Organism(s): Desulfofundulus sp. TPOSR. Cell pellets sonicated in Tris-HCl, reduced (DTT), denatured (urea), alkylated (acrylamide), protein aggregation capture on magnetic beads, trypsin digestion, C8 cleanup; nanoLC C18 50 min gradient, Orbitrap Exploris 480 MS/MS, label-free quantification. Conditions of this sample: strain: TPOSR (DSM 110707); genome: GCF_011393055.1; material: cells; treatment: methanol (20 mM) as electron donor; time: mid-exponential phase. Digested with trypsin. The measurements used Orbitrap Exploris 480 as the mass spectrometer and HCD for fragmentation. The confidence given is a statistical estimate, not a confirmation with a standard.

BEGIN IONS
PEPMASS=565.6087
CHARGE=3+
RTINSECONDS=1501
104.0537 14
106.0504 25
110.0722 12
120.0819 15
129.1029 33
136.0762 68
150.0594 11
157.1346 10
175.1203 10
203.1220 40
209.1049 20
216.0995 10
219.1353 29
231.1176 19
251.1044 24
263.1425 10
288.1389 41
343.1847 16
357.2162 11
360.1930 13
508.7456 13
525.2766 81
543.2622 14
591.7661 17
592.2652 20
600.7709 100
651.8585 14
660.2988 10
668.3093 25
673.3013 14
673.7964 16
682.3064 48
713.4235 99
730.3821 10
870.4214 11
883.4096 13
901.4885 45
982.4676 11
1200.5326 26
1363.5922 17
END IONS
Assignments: y1 106.0504, y2 219.1353, b2 209.1049, b8 870.4214, b10^2 543.2622, b11 1200.5326, b11^2 600.7709, b12 1363.5922, b12^2 682.3064, b11-H2O^2 591.7661, b11-NH3^2 592.2652, b12-H2O^2 673.3013, b12-NH3^2 673.7964, internal NT 216.0995, immonium H 110.0722, immonium F 120.0819, immonium Y 136.0762
Proposed peptide: AHKFGDDVNTDYIIS (99%)
PTMs: none; Elemental formula: C75H111N19O26; Precursor mass error: +5.6 ppm; Intensity explained: 45%; Cleavages seen: 7 of 14; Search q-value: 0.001; Precursor neutral mass: 1693.804 Da; Specificity: one end was not made by the enzyme